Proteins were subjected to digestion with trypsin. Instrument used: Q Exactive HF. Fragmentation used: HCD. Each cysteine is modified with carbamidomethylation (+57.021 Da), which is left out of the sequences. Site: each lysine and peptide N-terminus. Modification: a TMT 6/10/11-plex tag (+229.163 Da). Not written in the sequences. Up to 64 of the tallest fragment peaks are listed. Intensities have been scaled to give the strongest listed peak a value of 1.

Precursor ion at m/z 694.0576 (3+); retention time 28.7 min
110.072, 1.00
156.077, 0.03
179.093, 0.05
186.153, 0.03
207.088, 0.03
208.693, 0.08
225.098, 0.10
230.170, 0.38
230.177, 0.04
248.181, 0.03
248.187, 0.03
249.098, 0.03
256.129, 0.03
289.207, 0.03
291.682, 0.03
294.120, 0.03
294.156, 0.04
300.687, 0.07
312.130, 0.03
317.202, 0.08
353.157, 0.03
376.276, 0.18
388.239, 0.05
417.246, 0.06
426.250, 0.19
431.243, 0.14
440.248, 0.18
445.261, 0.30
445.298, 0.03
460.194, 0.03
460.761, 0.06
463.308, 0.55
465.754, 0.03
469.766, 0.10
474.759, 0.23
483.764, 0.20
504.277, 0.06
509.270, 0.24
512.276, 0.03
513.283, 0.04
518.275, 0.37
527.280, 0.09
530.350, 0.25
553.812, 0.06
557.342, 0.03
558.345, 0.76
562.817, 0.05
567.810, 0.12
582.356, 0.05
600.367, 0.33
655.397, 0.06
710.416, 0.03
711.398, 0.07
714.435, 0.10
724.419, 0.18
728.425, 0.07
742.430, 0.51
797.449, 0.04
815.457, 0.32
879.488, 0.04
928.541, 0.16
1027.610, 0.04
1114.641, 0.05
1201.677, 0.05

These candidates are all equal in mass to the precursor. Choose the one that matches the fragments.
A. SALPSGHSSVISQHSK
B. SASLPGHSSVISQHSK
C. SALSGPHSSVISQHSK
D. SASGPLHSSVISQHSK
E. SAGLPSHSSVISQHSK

Selected: E, SAGLPSHSSVISQHSK.

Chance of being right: 99%
Explained peaks: imm H (110.07), internal SH-H2O (207.09), internal SH (225.10), whole tag (230.17), a1 (289.21), y3-H2O^2 (291.68), internal SHS-H2O (294.12), y3^2 (300.69), internal SHS (312.13), b1 (317.20), internal SQH (353.16), y1 (376.28), b2 (388.24), b7-H2O^2 (431.24), b7^2 (440.25), b3 (445.26), y2-H2O (445.30), y2 (463.31), b8-H2O^2 (474.76), b8^2 (483.76), b9-H2O^2 (518.28), b9^2 (527.28), a4 (530.35), b4 (558.35), b10-H2O^2 (567.81), y3-H2O (582.36), y3 (600.37), b5 (655.40), y4-H2O (710.42), y4-NH3 (711.40), a6 (714.44), b6-H2O (724.42), y4 (728.43), b6 (742.43), y5-H2O (797.45), y5 (815.46), b7 (879.49), y6 (928.54), y7 (1027.61), y8 (1114.64), y9 (1201.68)